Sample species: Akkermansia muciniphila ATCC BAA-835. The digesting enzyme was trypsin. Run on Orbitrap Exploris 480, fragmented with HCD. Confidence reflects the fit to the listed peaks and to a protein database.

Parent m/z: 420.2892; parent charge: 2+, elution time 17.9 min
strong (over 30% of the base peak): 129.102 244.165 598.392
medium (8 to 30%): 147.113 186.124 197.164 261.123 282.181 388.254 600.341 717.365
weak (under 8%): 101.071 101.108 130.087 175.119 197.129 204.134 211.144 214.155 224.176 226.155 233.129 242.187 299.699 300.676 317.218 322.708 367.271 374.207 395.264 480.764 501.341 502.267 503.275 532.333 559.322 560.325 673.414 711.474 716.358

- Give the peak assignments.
  147.113 [y(1)]; 204.134 [y(2)]; 317.218 [y(3)]; 388.254 [y(4)]; 501.341 [y(5)]; 598.392 [y(6)]; 299.699 [y(6)^2+]; 711.474 [y(7)]; 242.187 [b(2)]; 129.102 [y(1)-H2O]; 130.087 [y(1)-NH3]; 186.124 [y(2)-H2O]; 224.176 [b(2)-H2O]; 101.108 [a(1)]; 282.181 [int PLA]; 395.264 [int IPLA]

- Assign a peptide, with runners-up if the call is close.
  1. KIPLALGK | 99%